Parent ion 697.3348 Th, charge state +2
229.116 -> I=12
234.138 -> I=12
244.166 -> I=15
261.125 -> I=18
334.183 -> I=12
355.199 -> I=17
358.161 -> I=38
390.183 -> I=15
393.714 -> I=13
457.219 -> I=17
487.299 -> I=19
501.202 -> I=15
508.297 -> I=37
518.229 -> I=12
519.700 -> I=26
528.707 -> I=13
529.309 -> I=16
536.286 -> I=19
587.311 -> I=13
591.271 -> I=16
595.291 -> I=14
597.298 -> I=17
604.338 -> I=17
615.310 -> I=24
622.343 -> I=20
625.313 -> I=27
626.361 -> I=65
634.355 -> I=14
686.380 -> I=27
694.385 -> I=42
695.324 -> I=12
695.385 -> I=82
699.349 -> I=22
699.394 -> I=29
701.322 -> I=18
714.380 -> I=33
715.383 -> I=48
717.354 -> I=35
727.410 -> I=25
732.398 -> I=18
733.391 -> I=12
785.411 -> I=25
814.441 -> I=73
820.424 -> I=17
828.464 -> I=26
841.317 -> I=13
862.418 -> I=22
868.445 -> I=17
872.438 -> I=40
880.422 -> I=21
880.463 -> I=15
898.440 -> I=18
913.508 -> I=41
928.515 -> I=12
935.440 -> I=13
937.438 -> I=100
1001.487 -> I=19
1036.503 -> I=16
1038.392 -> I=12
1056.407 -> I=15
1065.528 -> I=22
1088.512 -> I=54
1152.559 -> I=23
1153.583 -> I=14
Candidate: LDEVGYDDVGGVR
How sure: secure, 99%
Elemental formula: C59H92N16O23
Precursor mass error: +2.1 ppm
Intensity explained: 17%
Neutral mass: 1392.655 Da
Order not fixed by the main ion series: L1-D2, V9-R13
Marked peaks: y5 487.299; y7 717.354; y8 880.422; y9 937.438; y10 1036.503; b2 229.116; b3 358.161; y7-H2O 699.349

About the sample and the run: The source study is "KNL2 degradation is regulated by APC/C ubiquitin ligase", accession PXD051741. Derived from Arabidopsis thaliana. Conditions of this sample: extract: IgG bead affinity purification, in-gel tryptic digest. Protein cleavage by trypsin. Measured on maXis.